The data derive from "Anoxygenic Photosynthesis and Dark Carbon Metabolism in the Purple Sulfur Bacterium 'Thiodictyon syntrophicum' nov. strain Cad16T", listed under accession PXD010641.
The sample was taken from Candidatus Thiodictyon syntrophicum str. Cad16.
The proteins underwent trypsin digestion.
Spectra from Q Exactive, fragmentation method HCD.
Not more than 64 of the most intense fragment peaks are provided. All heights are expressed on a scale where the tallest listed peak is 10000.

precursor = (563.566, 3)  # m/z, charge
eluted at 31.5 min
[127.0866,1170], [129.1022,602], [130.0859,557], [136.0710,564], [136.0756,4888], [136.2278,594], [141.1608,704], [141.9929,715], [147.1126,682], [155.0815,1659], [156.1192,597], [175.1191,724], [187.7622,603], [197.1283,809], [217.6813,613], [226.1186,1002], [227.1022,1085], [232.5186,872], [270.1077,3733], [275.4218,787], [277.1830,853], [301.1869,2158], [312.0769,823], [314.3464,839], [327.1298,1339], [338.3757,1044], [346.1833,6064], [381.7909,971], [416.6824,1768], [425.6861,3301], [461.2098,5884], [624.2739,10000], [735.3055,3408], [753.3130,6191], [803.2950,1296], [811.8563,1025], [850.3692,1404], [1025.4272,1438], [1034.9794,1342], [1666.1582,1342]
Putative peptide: DGPGDGPADGPEYDNGR
Confidence in the match: 0.99
Molecular formula: C68H97N21O30; Calculated mass: 1687.6710 Da; Explained intensity: 71%; Protein: Uncharacterized protein (THSYN_03460, A0A2K8U3F3); Position in protein: 186-202; Taxon: Candidatus Thiodictyon; Measured neutral mass: 1687.676 Da; Residues the ladder does not order: D1-P3, D5-G10, N15-G16
Peak identities:
m/z 175.12: y1
m/z 346.18: y3
m/z 461.21: y4
m/z 624.27: y5
m/z 753.31: y6
m/z 850.37: y7
m/z 425.69: y7++
m/z 270.11: b3
m/z 327.13: b4
m/z 735.31: y6-H2O
m/z 416.68: y7-H2O++
m/z 127.09: internal-GP-CO
m/z 155.08: internal-GP
m/z 226.12: internal-GPA
m/z 227.10: internal-PE
m/z 136.08: imm. Y